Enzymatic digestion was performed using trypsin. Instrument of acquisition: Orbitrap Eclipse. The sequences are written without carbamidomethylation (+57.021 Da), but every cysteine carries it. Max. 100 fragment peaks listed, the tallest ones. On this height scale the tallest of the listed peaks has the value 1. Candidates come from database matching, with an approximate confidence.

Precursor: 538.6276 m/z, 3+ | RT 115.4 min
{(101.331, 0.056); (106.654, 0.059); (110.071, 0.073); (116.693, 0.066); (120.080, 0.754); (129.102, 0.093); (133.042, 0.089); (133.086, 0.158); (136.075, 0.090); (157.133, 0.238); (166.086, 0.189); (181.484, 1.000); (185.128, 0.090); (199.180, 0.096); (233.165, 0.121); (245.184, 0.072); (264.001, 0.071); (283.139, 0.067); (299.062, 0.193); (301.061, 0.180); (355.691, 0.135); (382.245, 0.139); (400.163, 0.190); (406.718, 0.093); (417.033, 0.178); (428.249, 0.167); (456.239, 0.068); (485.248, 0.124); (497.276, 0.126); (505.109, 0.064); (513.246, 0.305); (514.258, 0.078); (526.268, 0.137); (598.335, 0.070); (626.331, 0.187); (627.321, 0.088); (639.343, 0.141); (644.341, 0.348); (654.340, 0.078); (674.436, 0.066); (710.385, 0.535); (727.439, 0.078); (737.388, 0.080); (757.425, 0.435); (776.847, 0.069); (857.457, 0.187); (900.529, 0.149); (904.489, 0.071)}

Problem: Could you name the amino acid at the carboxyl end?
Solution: Leucine or isoleucine, i.e. L/I.

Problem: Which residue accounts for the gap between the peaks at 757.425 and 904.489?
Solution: The difference is 147.064, which corresponds to phenylalanine (F), residue mass 147.068.

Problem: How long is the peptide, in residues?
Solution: The peptide has 14 residues.

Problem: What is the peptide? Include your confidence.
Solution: ALKDPNAFLFDHLL
Reliability: 99%

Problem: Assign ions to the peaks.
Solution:
245.18 y2
382.25 y3
497.28 y4
644.34 y5
757.43 y6
904.49 y7
185.13 b2
428.25 b4
639.34 b6
710.39 b7
355.69 b7^2
857.46 b8
626.33 y5-H2O
157.13 a2
283.14 internal-PNA
400.16 internal-FDH
513.25 internal-LFDH
110.07 imm. H
120.08 imm. F

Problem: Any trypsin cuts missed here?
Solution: Yes; the enzyme missed 1, after K3.

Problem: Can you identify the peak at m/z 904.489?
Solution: m/z 904.489 corresponds to y7, i.e. the last 7 residues (FLFDHLL), charge 1+.